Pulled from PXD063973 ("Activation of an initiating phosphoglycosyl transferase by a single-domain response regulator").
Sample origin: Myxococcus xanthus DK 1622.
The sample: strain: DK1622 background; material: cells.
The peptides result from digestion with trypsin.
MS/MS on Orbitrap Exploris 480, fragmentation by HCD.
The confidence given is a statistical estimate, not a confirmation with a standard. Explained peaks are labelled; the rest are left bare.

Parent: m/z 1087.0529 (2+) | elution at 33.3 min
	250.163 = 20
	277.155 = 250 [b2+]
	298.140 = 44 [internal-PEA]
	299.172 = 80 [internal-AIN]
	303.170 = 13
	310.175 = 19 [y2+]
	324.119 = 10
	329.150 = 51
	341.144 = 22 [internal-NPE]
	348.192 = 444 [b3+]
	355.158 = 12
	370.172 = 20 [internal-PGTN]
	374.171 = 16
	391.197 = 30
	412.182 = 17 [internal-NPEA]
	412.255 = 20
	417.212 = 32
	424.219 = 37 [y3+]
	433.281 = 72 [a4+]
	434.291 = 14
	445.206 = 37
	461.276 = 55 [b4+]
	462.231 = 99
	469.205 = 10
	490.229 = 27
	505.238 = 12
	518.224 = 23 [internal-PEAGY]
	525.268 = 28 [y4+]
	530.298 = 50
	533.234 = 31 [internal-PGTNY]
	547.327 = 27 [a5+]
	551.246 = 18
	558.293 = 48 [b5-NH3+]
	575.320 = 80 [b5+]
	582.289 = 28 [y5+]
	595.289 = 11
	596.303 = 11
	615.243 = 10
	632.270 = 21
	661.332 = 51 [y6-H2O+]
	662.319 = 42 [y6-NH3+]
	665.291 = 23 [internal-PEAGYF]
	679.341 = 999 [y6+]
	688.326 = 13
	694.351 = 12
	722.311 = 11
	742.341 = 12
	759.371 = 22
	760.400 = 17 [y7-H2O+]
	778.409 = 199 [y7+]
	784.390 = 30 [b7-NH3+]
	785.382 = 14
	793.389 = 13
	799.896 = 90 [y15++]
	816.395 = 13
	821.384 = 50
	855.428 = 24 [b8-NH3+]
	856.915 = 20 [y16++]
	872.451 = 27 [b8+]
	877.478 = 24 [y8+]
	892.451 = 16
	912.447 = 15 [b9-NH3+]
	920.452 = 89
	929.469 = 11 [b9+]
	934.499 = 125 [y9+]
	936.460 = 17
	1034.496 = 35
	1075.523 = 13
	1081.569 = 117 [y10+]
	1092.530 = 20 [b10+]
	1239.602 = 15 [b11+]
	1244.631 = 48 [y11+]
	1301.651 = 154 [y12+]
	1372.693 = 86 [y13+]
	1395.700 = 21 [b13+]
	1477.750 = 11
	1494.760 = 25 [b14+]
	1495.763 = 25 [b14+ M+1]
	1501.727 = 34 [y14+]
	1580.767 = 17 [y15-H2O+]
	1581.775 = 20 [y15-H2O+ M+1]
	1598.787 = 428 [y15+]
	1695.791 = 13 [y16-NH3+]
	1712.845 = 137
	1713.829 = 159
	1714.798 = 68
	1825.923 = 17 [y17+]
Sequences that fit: {"LYAINPEAGYFGVVPGTNYK": "secure"}
Modified residues: none
Cleavages seen: 17 of 19
Organism: Myxococcus xanthus
Measured neutral mass: 2172.091 Da